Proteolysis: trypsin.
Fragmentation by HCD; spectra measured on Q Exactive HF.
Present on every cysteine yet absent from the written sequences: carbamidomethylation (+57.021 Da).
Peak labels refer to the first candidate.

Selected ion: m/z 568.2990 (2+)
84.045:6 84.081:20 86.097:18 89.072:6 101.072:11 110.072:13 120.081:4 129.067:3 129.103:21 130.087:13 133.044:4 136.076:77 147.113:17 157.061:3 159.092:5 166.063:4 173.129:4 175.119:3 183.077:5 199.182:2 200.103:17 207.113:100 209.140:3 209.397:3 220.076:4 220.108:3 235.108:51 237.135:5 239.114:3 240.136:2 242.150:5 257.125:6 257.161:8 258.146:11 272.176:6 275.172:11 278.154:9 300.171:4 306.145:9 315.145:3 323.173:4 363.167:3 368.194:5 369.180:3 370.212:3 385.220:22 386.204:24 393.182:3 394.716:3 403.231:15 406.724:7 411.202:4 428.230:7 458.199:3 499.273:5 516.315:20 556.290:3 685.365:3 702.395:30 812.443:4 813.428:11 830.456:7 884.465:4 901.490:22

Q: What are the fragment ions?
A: 84.05 immonium Q-17, 84.08 immonium K-17, 86.10 immonium L/I, 101.07 immonium Q, 129.10 y1-18, 130.09 y1-17, 136.08 immonium Y, 147.11 y1, 159.09 immonium W, 200.10 internal-AQ, 207.11 a2, 235.11 b2, 242.15 internal-IQ, 257.13 internal-QQ, 257.16 y2-18, 258.15 y2-17, 272.18 internal-WI-28, 275.17 y2, 278.15 a3, 300.17 internal-WI, 306.15 b3, 315.15 internal-QW, 363.17 internal-YAQ, 370.21 internal-IQQ, 385.22 y3-18, 386.20 y3-17, 403.23 y3, 428.23 internal-QWI, 516.32 y4, 556.29 internal-QWIQ, 685.37 y5-17, 702.40 y5, 813.43 y6-17, 830.46 y6, 884.47 y7-17, 901.49 y7

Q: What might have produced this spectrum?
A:
1) AYAQWIQQK	99%

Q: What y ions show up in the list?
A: y1, y2, y3, y4, y5, y6 and y7.

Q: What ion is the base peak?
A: The annotation at m/z 207.113 is a2, which stands for the first 2 residues (AY), charge 1+, minus CO.

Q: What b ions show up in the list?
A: b2 and b3.

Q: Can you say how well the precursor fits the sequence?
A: Taking 568.2984 as the calculated m/z, the error equals +1.1 ppm.